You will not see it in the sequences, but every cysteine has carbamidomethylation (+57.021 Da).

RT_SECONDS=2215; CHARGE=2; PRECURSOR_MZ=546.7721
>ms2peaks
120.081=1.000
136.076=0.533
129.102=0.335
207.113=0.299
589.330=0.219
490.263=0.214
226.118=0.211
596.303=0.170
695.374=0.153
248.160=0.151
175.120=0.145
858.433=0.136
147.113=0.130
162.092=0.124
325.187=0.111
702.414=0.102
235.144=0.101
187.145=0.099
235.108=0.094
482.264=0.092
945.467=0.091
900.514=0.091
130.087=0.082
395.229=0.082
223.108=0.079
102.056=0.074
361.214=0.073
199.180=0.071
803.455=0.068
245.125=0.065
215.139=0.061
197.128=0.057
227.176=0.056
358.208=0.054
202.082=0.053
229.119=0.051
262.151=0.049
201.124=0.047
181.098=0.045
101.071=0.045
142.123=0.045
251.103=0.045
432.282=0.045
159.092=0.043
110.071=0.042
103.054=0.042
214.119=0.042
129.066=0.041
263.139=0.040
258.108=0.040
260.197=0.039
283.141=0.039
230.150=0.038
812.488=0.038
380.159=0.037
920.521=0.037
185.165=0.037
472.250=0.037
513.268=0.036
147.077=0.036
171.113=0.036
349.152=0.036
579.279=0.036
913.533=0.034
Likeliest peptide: FSYVNSFTK
Probability: 0.99
Modified residues: none | Elemental formula: C52H73N11O15 | Monoisotopic mass: 1091.5288 Da | Precursor mass error: +0.8 ppm | Bonds covered: 8 of 8 | Protein: Centrosomal protein of 128 kDa (CEP128, Q6ZU80)
Explained peaks: 147.113 is y1, 248.160 is y2, 395.229 is y3, 482.264 is y4, 596.303 is y5, 695.374 is y6, 858.433 is y7, 945.467 is y8, 235.108 is b2, 129.102 is y1-H2O, 130.087 is y1-NH3, 230.150 is y2-H2O, 579.279 is y5-NH3, 380.159 is b3-H2O, 207.113 is a2, 202.082 is int(NS), 214.119 is int(VN), 223.108 is int(SY-CO), 235.144 is int(YV-CO), 251.103 is int(SY), 263.139 is int(YV), 349.152 is int(NSF), 120.081 is imm. F, 136.076 is imm. Y

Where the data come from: The sample is from Homo sapiens. Sample details: material: purified centrosomes; extract: centrosome fraction; method: nanoLC-MS/MS, Q Exactive. Enzyme used for proteolysis: trypsin. The peptide ions were fragmented by HCD.